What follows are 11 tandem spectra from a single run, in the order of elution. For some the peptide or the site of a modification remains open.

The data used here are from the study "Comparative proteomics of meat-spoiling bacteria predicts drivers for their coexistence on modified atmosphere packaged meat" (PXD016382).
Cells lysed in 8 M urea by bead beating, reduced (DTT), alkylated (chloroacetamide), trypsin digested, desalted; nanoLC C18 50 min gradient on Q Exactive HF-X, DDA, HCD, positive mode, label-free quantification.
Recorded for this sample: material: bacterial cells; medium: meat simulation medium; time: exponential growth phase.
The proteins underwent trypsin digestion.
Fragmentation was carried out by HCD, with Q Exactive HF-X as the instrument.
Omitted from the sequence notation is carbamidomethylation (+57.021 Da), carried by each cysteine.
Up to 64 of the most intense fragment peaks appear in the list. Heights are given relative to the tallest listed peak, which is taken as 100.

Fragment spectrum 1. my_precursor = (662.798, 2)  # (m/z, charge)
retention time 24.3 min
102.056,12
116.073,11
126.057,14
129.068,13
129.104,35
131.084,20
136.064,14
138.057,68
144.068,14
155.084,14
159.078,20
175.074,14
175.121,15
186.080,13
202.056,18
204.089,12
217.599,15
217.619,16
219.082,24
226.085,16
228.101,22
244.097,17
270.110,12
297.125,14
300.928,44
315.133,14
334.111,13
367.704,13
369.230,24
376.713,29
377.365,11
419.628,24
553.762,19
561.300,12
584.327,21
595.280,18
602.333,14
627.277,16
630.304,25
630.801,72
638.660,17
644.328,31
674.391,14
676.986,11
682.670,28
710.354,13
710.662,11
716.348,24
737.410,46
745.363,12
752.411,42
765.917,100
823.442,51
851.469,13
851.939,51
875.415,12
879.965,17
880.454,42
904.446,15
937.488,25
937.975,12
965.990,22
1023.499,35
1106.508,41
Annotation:
102.056: imm(E)
155.084: b(2)-CH4SO
175.121: y(1)
219.082: b(2)
270.110: b(3)-CH4SO
334.111: b(3)
553.762: y(9)++
561.300: y(4)
595.280: y(10)-CH4SO++
627.277: y(10)++
674.391: y(5)
904.446: y(7)
1106.508: y(9)
Possible peptides: {"AM[Oxidation]DSN[Deamidated]DIEKER": 0.80, "something unlisted": 0.20}

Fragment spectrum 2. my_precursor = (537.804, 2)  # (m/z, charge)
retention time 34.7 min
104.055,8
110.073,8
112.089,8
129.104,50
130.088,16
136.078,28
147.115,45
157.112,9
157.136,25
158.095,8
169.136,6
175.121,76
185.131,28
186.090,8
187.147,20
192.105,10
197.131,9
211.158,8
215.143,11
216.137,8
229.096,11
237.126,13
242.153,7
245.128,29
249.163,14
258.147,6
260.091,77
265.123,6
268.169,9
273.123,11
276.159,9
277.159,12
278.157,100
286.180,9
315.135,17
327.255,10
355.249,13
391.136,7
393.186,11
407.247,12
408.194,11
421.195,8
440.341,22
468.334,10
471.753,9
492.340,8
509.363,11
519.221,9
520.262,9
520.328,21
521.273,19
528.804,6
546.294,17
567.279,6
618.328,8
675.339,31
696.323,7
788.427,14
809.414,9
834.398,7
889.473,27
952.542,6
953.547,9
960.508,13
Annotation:
129.104: y(1)-H2O
130.088: y(1)-NH3
147.115: y(1)
157.136: a(2)
185.131: b(2)
268.169: b(3)-H2O
286.180: b(3)
471.753: y(9)-H2O++
546.294: y(5)
675.339: y(6)
788.427: y(7)
889.473: y(8)
960.508: y(9)
Possible peptides: {"IATLEGENVK at M+1": 0.99}

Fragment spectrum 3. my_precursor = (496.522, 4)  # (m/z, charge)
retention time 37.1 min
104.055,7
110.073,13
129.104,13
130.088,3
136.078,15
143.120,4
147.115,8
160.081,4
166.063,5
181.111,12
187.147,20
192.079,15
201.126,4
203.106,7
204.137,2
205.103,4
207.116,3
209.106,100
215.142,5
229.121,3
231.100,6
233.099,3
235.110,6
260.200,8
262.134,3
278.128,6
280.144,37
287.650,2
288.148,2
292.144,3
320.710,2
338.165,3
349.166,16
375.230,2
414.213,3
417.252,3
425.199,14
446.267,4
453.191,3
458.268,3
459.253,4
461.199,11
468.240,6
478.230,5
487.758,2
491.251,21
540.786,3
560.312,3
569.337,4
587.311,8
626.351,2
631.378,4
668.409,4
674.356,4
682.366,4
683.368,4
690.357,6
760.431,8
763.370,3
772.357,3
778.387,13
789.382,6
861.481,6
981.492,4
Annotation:
104.055: imm(M)
110.073: imm(H)
129.104: y(1)-H2O
130.088: y(1)-NH3
136.078: imm(Y)
147.115: y(1)
203.106: a(2)
231.100: b(2)
288.148: y(5)-H2O++
292.144: int. PGH
414.213: y(7)++
446.267: y(4)
459.253: y(9)-CH4SO++
491.251: y(9)++
540.786: y(10)++
569.337: b(5)
668.409: b(6)
690.357: y(6)
981.492: y(9)
Possible peptides: {"TEKPIVYAVPGHPM[Oxidation]VAEK at M+1": 0.95}

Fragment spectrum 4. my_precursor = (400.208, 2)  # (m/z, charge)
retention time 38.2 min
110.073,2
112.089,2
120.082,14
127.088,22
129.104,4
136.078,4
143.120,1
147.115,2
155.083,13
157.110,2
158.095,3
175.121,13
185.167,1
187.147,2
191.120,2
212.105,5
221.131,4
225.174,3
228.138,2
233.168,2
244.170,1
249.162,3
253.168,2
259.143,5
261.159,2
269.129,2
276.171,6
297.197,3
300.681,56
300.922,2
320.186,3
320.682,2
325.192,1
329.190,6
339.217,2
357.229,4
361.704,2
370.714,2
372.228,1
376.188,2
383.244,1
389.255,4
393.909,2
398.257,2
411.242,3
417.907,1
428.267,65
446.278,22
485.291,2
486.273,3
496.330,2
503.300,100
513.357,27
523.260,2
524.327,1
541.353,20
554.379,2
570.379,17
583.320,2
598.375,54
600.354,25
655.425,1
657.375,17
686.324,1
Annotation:
120.082: imm(F)
129.104: y(1)-H2O
136.078: imm(Y)
147.115: y(1)
249.162: a(2)
261.159: y(3)
376.188: y(4)
523.260: y(5)
686.324: y(6)
Possible peptides: {"LYFN[Deamidated]GGK": 0.80, "something unlisted": 0.20}

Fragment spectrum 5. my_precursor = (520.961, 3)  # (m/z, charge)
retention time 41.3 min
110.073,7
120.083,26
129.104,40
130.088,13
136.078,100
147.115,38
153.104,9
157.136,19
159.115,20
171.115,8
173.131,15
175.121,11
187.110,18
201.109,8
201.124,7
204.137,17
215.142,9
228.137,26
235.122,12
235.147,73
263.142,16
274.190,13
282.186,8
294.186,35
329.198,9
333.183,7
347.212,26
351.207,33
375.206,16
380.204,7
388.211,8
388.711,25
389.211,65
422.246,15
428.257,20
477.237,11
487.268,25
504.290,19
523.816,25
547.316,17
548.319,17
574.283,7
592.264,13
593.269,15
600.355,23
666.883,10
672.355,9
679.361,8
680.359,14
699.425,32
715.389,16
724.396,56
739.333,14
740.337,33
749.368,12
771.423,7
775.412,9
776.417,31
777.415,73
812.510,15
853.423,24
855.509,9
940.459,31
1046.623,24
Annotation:
110.073: imm(H)
175.121: y(1)
201.124: a(2)
329.198: y(3)
487.268: y(5)
523.816: y(10)++
600.355: y(6)
666.883: y(13)++
699.425: y(7)
715.389: y(14)-H2O++
724.396: y(14)++
749.368: b(7)
812.510: y(8)
1046.623: y(10)
Possible peptides: {"LN[Deamidated]GTQPHIVIGTPGR": 0.95}

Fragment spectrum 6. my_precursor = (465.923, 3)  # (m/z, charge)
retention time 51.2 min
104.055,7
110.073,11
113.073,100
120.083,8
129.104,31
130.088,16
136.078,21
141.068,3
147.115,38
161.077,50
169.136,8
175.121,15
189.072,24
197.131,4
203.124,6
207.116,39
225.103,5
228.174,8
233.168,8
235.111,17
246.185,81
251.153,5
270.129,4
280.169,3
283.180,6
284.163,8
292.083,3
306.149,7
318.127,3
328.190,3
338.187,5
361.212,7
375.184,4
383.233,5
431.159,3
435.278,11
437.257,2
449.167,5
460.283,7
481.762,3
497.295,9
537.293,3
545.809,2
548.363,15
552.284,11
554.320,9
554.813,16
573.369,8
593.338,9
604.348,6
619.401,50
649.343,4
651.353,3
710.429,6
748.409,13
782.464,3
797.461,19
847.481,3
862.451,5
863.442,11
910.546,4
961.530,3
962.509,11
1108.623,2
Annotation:
104.055: imm(M)
110.073: imm(H)
129.104: y(1)-H2O
130.088: y(1)-NH3
147.115: y(1)
161.077: a(2)
189.072: b(2)
228.174: y(2)-H2O
246.185: y(2)
270.129: b(3)-H2O
328.190: int. LVD
338.187: int. ISH
361.212: y(3)
437.257: int. SHLV
460.283: y(4)
497.295: y(9)-H2O++
545.809: y(10)-H2O++
554.813: y(10)++
573.369: y(5)
604.348: y(11)++
710.429: y(6)
797.461: y(7)
910.546: y(8)
1108.623: y(10)
Possible peptides: {"GMVN[Ammonia-loss]TISHLVDVK": 0.75, "something unlisted": 0.25}

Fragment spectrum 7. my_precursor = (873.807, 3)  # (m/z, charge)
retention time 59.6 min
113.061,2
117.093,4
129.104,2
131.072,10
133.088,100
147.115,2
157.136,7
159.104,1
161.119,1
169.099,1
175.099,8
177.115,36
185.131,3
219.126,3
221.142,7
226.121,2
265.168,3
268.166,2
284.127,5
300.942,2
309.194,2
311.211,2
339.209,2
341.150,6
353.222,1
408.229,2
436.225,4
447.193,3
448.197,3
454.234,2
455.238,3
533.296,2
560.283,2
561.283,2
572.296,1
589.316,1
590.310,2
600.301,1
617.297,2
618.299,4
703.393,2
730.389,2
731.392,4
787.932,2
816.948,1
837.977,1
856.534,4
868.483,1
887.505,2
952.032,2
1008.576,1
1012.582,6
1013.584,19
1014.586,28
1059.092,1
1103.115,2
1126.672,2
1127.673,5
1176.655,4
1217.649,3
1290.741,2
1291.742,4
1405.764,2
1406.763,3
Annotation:
157.136: a(2)
185.131: b(2)
837.977: y(15)++
887.505: y(16)++
952.032: y(17)++
1008.576: y(18)++
1059.092: y(19)++
1176.655: y(11)
1217.649: y(22)++
Possible peptides: {"ALDDSTLEVQLEKPTANFLSGITR at M+1": 0.90}

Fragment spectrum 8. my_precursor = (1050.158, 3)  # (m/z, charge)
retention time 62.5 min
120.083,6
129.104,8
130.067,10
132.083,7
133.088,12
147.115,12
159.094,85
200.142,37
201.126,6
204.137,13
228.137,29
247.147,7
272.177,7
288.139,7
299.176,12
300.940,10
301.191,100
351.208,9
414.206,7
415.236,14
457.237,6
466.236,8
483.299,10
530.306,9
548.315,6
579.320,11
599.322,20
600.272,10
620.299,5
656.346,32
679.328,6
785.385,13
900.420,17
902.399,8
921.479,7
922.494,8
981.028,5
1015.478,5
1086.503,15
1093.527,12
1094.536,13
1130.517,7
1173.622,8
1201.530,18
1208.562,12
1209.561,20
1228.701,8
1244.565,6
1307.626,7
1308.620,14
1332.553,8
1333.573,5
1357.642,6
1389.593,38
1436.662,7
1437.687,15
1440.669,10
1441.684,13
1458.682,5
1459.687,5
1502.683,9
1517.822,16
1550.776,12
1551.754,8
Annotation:
129.104: y(1)-H2O
147.115: y(1)
159.094: imm(W)
200.142: a(2)
204.137: y(2)
228.137: b(2)
288.139: int. TW
299.176: b(3)
301.191: y(3)
414.206: b(4)
415.236: y(4)
599.322: y(6)
600.272: b(6)
656.346: y(7)
785.385: y(8)
900.420: y(9)
902.399: b(9)
1015.478: b(10)
1086.503: y(10)
1130.517: b(11)
1201.530: y(11)
1244.565: b(12)
1357.642: b(13)
1389.593: y(13)
1440.669: b(14)-H2O
1441.684: b(14)-H2O M+1
1458.682: b(14)
1459.687: b(14) M+1
1502.683: y(14)
Possible peptides: {"NIADGESSQLDNLTWLGMDWDEGPSNPGK at M+2": 0.99}

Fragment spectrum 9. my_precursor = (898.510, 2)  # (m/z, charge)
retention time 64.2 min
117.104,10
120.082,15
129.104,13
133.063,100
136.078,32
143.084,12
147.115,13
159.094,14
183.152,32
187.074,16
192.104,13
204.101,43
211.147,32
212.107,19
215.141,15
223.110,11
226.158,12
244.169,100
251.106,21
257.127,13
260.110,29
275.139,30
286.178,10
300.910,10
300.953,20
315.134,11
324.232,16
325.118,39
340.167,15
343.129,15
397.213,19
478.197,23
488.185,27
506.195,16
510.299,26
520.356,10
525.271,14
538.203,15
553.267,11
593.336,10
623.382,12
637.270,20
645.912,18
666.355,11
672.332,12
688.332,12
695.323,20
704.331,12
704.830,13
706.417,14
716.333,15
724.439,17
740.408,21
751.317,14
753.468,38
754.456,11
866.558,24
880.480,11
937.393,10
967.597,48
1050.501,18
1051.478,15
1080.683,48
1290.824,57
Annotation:
129.104: y(1)-H2O
136.078: imm(Y)
147.115: y(1)
223.110: a(2)
226.158: y(2)-H2O
244.169: y(2)
251.106: b(2)
324.232: int. PIL
343.129: int. SN[Ammonia-loss]GT
397.213: int. LPDA
478.197: a(5)
488.185: b(5)-H2O
506.195: b(5)
510.299: int. PDALI
645.912: y(12)++
716.333: b(7)
753.468: y(7)
967.597: y(9)
1080.683: y(10)
1290.824: y(12)
Possible peptides: {"YSN[Ammonia-loss]GTPILTLPDALIPK": 0.40, "something unlisted": 0.60}

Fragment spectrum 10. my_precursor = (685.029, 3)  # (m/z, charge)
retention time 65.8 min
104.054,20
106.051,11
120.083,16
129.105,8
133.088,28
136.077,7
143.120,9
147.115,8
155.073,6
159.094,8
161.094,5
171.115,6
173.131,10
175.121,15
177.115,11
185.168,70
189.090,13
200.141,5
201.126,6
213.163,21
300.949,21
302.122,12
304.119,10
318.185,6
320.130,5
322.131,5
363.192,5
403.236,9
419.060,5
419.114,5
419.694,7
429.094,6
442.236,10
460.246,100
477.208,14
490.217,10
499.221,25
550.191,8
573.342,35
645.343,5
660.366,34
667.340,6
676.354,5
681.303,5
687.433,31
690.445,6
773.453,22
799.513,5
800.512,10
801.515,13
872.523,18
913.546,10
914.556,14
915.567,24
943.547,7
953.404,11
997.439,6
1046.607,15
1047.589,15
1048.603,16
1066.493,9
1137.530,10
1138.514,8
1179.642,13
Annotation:
129.105: y(1)-H2O
147.115: y(1)
159.094: imm(W)
185.168: a(2)
213.163: b(2)
363.192: y(3)
442.236: y(4)-H2O
460.246: y(4)
660.366: y(6)
773.453: y(7)
872.523: y(8)
997.439: b(9)
Possible peptides: {"VIGSDVWTDLAVLSIPSEK and an aluminium ion in place of three protons (+23.958 Da), position not fixed by the fragments": 0.90}

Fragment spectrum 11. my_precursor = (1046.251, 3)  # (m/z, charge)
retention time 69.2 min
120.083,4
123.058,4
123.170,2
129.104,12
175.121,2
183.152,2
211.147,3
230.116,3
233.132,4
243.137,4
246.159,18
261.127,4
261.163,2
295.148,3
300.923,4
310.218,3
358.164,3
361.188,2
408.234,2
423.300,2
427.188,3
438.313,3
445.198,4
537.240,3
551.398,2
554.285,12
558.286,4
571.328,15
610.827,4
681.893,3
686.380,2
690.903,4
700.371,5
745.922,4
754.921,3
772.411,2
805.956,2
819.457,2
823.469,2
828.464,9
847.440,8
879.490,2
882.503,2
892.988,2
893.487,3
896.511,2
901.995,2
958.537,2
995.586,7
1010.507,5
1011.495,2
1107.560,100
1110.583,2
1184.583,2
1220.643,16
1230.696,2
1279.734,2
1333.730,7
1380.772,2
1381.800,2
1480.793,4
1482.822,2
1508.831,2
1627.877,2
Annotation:
120.083: imm(F)
175.121: y(1)
183.152: int. PI-CO
211.147: int. PI
230.116: int. TQ
233.132: int. PY-CO
243.137: b(2)
246.159: y(2)
261.127: int. PY
261.163: int. FL
295.148: int. FF
310.218: int. PIV
358.164: b(3)
361.188: y(3)
408.234: int. FFL
423.300: int. PIVL
427.188: b(4)-H2O
438.313: int. KPIV
445.198: b(4)
537.240: int. PYFE
554.285: y(9)++
558.286: b(5)
571.328: y(5)
610.827: y(10)++
681.893: b(13)-H2O++
686.380: b(6)
690.903: b(13)++
700.371: y(6)
745.922: b(14)-H2O++
754.921: b(14)++
819.457: b(15)-H2O++
828.464: b(15)++
847.440: y(7)
879.490: b(8)-NH3
892.988: b(16)-H2O++
893.487: b(16)-NH3++
896.511: b(8)
901.995: b(16)++
958.537: b(17)++
995.586: b(9)
1010.507: y(8)
1107.560: y(9)
1220.643: y(10)
1279.734: b(12)
1333.730: y(11)
1380.772: b(13)
1480.793: y(12)
1508.831: b(14)
1627.877: y(13)
Possible peptides: {"IEDSLKPIVLGNTQFFLLPYFEPIDAR at M+1": 0.99}